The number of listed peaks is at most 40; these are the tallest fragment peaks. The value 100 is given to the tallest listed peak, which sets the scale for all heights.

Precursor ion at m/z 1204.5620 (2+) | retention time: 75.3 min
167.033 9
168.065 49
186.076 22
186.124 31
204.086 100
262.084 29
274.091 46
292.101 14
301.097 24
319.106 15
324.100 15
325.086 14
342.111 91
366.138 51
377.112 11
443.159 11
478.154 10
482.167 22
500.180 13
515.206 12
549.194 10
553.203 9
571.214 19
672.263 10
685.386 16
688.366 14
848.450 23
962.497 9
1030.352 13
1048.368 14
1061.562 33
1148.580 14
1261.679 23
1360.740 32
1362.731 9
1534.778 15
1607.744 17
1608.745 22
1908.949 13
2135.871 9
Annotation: nothing assigned
Call: unknown
Neutral mass: 2407.109 Da

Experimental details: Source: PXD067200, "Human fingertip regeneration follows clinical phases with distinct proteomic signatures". Origin (species): Homo sapiens. Wound fluid proteins separated by gel; gel regions excised, reduced, alkylated, in-gel trypsin digested; retention time peptide standards spiked; nano-LC with trap column, 90 min gradient; Q Exactive HF data-dependent acquisition, label-free. Sample details: material: wound fluid; clinical group: fingertip amputation wound; treatment: silicone finger cap. The digest was prepared with trypsin. Instrument of acquisition: Q Exactive HF.